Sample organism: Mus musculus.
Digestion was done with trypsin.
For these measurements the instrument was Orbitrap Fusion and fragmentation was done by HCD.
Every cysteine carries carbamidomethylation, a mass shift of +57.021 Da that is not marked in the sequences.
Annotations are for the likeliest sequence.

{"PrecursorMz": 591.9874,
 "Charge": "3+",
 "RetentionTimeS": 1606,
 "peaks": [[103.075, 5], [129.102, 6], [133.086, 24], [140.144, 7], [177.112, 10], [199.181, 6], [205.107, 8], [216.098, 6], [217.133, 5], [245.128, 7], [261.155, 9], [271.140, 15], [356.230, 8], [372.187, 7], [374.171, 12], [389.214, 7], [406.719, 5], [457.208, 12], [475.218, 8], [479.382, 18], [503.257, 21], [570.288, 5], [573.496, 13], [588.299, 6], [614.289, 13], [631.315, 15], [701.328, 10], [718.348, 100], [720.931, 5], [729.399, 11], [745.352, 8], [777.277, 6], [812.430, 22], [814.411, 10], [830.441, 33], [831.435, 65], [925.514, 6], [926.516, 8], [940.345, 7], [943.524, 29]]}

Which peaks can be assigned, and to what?
y1-H2O (129.102), int(SQ) (216.098), int(PF-CO) (217.133), int(PF) (245.128), y3 (261.155), b2 (356.230), y4-NH3 (372.187), int(PFE) (374.171), y4 (389.214), b6-H2O^2+ (406.719), int(PFET) (475.218), y5 (503.257), int(PFETL) (588.299), y6-NH3 (614.289), y6 (631.315), y7 (718.348), b5 (729.399), b6-H2O (812.430), b6 (830.441), y8 (831.435), b7-H2O (925.514), b7 (943.524)

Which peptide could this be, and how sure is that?
LK(+114.04)PFETLLSQNQGGK
Reliability: 99%

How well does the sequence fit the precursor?
Since the calculated m/z is 591.9880, the error works out to -1.0 ppm.

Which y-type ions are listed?
y3, y4, y5, y6, y7 and y8.